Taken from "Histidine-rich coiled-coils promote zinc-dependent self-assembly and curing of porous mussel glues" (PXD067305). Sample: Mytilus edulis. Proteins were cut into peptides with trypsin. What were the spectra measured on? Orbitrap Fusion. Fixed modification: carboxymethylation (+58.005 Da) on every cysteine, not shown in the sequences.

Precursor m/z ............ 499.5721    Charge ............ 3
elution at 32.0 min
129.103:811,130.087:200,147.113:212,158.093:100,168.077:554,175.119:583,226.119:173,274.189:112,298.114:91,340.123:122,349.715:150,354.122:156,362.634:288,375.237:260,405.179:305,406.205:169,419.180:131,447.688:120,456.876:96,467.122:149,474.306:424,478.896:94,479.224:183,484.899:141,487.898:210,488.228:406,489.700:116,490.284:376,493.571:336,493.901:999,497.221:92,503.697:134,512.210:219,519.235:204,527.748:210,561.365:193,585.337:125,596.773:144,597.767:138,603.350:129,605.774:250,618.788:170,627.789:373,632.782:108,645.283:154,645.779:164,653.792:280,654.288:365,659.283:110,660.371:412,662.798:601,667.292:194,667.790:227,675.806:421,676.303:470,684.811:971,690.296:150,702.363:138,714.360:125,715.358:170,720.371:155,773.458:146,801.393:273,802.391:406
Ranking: {"KNAENELGEVTVR with a calcium ion in place of two protons (+37.947 Da) (unlocalised)": "fairly confident"}
Species: Mytilus edulis
Measured neutral mass: 1495.694 Da
Peak assignments: y1-17 (158.093), y1 (175.119), b2-17 (226.119), y2 (274.189), b5^2 (298.114), b6-17^2 (354.122), b6^2 (362.634), y3 (375.237), b7^2 (419.180), b8^2 (447.688), y12^3 (456.876), NAE[+37.9469]N internal (467.122), y4 (474.306), parent-18^3 (493.571), parent-17^3 (493.901), b9-17^2 (503.697), b9^2 (512.210), y5-18 (585.337), y5 (603.350), y11-18^2 (618.788), y11^2 (627.789), y6 (660.371), y12-18^2 (675.806), y12-17^2 (676.303), y12^2 (684.811), y7 (773.458)